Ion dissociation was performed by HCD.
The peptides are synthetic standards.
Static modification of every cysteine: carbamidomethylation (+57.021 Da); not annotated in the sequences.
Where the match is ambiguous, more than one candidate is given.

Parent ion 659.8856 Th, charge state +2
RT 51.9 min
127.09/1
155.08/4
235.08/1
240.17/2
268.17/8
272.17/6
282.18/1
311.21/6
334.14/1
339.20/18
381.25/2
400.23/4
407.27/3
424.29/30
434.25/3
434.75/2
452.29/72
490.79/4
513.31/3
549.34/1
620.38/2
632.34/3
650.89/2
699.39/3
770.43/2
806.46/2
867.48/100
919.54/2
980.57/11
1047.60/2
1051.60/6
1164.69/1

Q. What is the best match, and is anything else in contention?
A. GPLALPAWLQPR (confidence 98%)

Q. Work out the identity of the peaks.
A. 272.17 y2 | 400.23 y3 | 513.31 y4 | 699.39 y5 | 770.43 y6 | 867.48 y7 | 980.57 y8 | 490.79 y8²⁺ | 1051.60 y9 | 1164.69 y10 | 155.08 b2 | 268.17 b3 | 339.20 b4 | 452.29 b5 | 549.34 b6 | 620.38 b7 | 806.46 b8 | 919.54 b9 | 1047.60 b10 | 127.09 a2 | 240.17 a3 | 311.21 a4 | 424.29 a5 | 282.18 int. PLA

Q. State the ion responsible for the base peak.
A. The m/z 867.48 peak is y7, meaning the last 7 residues (PAWLQPR), charge 1+.

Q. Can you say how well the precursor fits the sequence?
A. +0.7 ppm, based on a calculated m/z of 659.8851.

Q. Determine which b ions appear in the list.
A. b2, b3, b4, b5, b6, b7, b8, b9 and b10.